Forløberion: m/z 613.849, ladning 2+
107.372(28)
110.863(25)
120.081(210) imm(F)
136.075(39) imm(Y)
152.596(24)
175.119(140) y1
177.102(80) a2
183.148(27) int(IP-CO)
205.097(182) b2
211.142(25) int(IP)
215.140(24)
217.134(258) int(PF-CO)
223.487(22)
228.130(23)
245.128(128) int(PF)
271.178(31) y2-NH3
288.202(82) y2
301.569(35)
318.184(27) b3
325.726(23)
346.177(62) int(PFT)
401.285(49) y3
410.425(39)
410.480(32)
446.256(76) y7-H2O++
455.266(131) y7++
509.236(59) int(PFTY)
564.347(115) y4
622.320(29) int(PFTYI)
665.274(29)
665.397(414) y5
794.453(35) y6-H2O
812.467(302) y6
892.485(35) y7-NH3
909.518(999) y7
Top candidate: FGIPFTYILR, high
Modifications: none
Explained intensity: 92%
Bonds covered: 8 of 9
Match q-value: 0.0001
Protein: Uncharacterized protein (DPMN_170292, A0A9D4DYA6)
Protein positions: 269-278

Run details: This one is from Dreissena rostriformis bugensis. Experimental condition: material: digestive gland. The sample was digested using trypsin. The peptides were measured on Q Exactive HF-X.